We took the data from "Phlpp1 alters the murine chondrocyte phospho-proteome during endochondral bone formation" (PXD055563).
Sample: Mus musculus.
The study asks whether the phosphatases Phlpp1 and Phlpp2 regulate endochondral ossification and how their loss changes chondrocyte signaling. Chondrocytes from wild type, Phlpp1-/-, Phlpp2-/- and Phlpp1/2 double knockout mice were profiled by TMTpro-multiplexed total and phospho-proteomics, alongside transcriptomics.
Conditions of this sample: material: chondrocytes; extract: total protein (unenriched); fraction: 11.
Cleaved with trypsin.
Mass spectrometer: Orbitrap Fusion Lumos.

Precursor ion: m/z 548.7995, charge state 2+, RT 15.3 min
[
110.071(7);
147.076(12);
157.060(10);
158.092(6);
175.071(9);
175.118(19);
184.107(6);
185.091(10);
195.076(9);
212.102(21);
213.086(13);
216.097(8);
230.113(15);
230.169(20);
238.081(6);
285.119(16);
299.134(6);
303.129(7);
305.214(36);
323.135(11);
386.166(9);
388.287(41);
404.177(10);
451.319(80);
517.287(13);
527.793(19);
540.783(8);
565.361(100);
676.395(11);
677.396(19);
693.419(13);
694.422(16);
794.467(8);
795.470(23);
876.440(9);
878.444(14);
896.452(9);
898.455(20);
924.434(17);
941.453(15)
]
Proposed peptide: SSQTQNK[TMTpro], near certain, 99%
Elemental formula: C38[13C]7H78N12[15N]2O17
Precursor error: -0.0 ppm
Explained intensity: 52%
Peak labels: y1 = 451.319; y2 = 565.361; y3 = 693.419; y4 = 794.467; b2 = 175.071; b3 = 303.129; b4 = 404.177; y3-NH3 = 676.395; b2-H2O = 157.060; b3-H2O = 285.119; b4-H2O = 386.166; a2 = 147.076; int. QT-H2O = 212.102; int. SQ = 216.097; int. QT = 230.113; cleaved tag = 305.214